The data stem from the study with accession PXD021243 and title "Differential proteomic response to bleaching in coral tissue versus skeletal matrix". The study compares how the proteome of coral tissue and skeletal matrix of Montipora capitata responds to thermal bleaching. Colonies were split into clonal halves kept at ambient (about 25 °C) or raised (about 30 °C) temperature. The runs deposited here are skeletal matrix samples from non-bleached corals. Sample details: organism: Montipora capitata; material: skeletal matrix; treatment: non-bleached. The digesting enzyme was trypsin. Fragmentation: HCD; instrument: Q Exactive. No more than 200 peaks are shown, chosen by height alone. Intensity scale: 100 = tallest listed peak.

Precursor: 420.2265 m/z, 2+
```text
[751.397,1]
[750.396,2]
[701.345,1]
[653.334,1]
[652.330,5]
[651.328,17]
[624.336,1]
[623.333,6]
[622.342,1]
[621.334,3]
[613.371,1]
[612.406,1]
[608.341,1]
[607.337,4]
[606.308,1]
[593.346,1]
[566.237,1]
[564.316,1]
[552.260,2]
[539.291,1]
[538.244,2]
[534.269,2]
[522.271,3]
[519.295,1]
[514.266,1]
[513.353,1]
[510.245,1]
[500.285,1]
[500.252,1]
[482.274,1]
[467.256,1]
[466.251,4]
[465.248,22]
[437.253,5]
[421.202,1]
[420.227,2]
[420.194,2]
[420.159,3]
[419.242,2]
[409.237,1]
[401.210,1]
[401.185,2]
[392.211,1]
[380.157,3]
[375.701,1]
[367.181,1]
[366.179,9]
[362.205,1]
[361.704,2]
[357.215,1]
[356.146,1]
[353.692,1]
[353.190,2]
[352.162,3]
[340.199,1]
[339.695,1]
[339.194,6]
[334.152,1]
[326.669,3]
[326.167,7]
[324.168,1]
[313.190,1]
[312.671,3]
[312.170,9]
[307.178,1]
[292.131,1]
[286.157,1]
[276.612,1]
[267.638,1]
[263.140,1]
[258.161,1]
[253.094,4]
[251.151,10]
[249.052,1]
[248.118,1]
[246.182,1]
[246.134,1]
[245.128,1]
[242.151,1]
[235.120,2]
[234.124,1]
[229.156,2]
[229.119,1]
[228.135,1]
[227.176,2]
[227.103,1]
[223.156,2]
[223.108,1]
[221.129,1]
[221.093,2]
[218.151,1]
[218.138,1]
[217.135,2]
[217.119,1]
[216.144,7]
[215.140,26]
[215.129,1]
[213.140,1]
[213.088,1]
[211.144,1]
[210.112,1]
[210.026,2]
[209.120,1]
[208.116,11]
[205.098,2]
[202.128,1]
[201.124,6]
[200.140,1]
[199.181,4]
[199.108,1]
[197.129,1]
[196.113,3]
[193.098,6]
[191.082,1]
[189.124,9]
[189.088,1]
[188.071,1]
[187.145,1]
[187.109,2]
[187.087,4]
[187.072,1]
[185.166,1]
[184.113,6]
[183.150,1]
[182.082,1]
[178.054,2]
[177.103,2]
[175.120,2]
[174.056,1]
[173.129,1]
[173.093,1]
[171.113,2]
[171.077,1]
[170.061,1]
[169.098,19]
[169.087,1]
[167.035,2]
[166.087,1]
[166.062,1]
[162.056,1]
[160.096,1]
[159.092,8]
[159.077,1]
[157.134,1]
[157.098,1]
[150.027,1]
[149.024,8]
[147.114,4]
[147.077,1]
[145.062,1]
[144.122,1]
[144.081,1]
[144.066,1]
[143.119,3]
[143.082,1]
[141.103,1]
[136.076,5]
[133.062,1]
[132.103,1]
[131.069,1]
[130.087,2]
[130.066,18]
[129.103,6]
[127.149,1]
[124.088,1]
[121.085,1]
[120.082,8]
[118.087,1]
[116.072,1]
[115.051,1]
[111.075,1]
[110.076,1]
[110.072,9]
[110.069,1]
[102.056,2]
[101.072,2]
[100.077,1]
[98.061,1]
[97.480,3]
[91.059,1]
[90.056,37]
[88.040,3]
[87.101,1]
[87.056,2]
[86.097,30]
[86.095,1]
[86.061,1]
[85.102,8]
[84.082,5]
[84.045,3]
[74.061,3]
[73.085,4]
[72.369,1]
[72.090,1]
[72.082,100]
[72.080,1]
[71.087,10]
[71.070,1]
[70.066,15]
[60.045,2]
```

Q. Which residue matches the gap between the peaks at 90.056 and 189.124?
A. Measured gap 99.068 versus residue mass 99.068: a match to valine (V).

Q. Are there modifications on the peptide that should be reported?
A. No modifications to list.

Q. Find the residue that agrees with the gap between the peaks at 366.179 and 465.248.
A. With a residue mass of 99.068, valine (V) matches the gap of 99.069.

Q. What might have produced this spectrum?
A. LHDVWVA, fairly confident, 85%; something unlisted, doubtful, 15%

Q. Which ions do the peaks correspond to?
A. 72.082 immonium V, 73.085 immonium V iso1, 86.097 immonium L/I, 87.101 immonium L/I iso1, 88.040 immonium D, 90.056 y1, 91.059 y1 iso1, 110.072 immonium H, 111.075 immonium H iso1, 159.092 immonium W, 160.096 immonium W iso1, 171.113 y2-H2O, 189.124 y2, 223.156 a2, 251.151 b2, 253.094 HD internal, 258.161 VW-CO internal, 286.157 VW internal, 326.167 b5++, 326.669 b5++ iso1, 352.162 HDV internal, 366.179 b3, 367.181 b3 iso1, 375.701 b6++, 401.185 DVW internal, 420.227 p++, 437.253 a4, 465.248 b4, 466.251 b4 iso1, 467.256 b4 iso2, 500.252 DVWV internal, 538.244 HDVW internal, 623.333 a5, 624.336 a5 iso1, 651.328 b5, 652.330 b5 iso1, 653.334 b5 iso2, 750.396 b6, 751.397 b6 iso1

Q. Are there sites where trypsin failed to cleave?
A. No missed sites.

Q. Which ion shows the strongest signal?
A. The ion at m/z 72.082 is immonium V, corresponding to the immonium ion of valine.